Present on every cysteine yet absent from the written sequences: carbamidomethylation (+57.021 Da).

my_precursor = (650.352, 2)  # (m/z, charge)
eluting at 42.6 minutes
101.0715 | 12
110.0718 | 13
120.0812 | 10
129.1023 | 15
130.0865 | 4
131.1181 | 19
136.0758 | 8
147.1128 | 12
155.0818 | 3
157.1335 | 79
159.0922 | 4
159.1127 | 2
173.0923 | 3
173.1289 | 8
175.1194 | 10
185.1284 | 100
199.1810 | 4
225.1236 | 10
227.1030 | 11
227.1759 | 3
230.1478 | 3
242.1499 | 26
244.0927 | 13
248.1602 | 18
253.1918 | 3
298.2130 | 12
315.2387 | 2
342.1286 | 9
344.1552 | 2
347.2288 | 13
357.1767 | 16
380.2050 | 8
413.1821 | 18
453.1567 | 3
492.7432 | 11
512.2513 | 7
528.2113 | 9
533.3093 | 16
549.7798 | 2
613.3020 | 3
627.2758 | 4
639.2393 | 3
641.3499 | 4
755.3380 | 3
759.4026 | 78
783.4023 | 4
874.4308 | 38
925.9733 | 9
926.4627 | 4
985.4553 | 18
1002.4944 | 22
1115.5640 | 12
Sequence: ALLQDPEWVTK, 0.99
Mods: none
Share of listed intensity explained: 83%
Backbone bonds with an ion: 8 of 10
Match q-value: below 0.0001
Protein: Old yellow enzyme (OYE)-family NADH:flavin oxidoreductase (CCNA_02213, A0A0H3C8H7)
Location: 332-342
Taxon: Caulobacter vibrioides
Neutral mass: 1298.689 Da
Order not shown by the fragments: A1-L2, P6-E7
Peak annotations:
185.1284: b2
157.1335: a2
759.4026: y6
874.4308: y7
242.1499: internal LQ
1002.4944: y8
248.1602: y2
985.4553: y8-NH3
413.1821: internal PEW
357.1767: internal LQD
533.3093: y4
129.1023: y1-H2O
244.0927: internal QD
347.2288: y3
298.2130: b3
147.1128: y1
1115.5640: y9
101.0715: immonium Q
492.7432: y8-H2O^2+
227.1030: internal PE
528.2113: internal DPEW
342.1286: internal DPE
380.2050: y6^2+
512.2513: internal PEWV
199.1810: internal LL-CO
641.3499: prec-H2O^2+
159.0922: immonium W
130.0865: y1-NH3
227.1759: internal LL
613.3020: internal PEWVT
230.1478: y2-H2O
549.7798: y9-NH3^2+

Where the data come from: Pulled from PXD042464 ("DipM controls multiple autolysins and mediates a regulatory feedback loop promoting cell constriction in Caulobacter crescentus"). The specimen is from Caulobacter vibrioides. Sample details: strain: NA1000 derivative; material: cells; extract: anti-FLAG co-immunoprecipitation after formaldehyde crosslinking. The proteins were cleaved with trypsin. Tandem mass spectra were obtained on Q Exactive Plus by means of HCD fragmentation.